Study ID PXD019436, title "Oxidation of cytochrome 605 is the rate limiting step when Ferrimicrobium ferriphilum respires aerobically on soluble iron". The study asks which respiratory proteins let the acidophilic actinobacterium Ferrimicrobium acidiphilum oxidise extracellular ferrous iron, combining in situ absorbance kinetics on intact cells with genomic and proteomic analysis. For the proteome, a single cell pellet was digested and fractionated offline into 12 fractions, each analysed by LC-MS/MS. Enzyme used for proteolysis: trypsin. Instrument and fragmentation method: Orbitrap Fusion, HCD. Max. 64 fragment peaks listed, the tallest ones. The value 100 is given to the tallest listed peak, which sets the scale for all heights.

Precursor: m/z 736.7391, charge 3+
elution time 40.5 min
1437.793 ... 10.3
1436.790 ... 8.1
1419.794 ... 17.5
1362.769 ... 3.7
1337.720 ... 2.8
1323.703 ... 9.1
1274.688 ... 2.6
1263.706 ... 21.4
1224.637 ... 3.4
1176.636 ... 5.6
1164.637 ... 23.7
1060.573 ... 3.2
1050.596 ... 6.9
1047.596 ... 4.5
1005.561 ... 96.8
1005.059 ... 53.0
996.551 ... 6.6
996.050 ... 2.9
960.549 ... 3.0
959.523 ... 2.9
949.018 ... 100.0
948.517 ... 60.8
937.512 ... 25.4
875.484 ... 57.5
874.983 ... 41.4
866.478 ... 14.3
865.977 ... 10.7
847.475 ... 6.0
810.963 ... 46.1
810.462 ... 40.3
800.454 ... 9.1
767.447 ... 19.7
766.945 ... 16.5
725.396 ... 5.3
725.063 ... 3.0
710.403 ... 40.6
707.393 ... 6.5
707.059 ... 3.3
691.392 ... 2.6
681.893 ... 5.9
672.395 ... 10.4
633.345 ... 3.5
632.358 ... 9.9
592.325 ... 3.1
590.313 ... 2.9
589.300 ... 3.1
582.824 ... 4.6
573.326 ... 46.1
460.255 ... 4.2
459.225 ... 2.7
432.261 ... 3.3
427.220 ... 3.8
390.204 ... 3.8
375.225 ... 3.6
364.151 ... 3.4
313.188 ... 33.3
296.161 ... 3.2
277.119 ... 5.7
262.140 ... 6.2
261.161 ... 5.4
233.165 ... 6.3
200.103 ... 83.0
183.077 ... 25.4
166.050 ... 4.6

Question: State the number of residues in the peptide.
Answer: 20 residues long.

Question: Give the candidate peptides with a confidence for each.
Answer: AQLFESLGVVNIHQVPTLDK
Posterior probability: 99%

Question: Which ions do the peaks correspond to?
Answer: b(2)-NH3 (183.077); b(2) (200.103); internal-LF-CO (233.165); internal-LF (261.161); y(2) (262.140); internal-FE (277.119); b(3)-NH3 (296.161); b(3) (313.188); internal-FES (364.151); y(3) (375.225); internal-LFE (390.204); internal-PTLD (427.220); a(4) (432.261); b(4) (460.255); y(5) (573.326); y(10)++ (582.824); b(5) (589.300); y(11)++ (632.358); y(6) (672.395); y(12)++ (681.893); y(13)++ (710.403); y(14)++ (766.945); y(14)++ iso1 (767.447); y(7) (800.454); y(15)++ (810.462); y(15)++ iso1 (810.963); y(16)-H2O++ (865.977); y(16)-NH3++ (866.478); y(16)++ (874.983); y(16)++ iso1 (875.484); y(8) (937.512); y(17)++ (948.517); y(17)++ iso1 (949.018); y(18)-H2O++ (996.050); y(18)-NH3++ (996.551); y(18)++ (1005.059); y(18)++ iso1 (1005.561); y(9) (1050.596); y(19)-NH3++ (1060.573); y(10) (1164.637); y(11) (1263.706); y(12) (1362.769); y(13) (1419.794)

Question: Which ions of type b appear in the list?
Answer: b2, b3, b4 and b5.

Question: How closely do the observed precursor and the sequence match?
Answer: m/z (calc) = 736.7389; error = +0.2 ppm.